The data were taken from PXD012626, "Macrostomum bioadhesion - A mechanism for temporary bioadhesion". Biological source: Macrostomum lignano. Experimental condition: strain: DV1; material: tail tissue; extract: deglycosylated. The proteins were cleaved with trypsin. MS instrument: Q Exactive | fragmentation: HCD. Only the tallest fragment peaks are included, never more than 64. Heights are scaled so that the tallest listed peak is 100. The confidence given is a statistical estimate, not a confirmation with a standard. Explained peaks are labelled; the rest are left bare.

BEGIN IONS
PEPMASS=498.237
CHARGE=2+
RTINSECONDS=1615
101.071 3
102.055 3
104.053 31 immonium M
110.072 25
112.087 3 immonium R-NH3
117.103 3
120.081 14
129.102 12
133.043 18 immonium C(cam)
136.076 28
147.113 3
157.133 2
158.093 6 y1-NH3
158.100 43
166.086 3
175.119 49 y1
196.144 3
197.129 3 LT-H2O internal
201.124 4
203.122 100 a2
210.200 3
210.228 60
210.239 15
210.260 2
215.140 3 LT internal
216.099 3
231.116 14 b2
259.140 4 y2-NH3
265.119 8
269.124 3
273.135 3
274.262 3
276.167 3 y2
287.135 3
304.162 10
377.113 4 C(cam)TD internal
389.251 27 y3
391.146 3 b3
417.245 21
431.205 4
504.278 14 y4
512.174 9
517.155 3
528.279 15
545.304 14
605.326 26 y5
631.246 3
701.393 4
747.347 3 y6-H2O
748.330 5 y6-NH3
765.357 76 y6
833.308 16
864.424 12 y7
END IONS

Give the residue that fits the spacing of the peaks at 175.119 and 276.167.
A difference of 101.048 is observed; it matches threonine (T), residue mass 101.048.

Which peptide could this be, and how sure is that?
MVC(cam)TDLTR (confident, 99%)

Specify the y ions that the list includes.
y1, y2, y3, y4, y5, y6 and y7.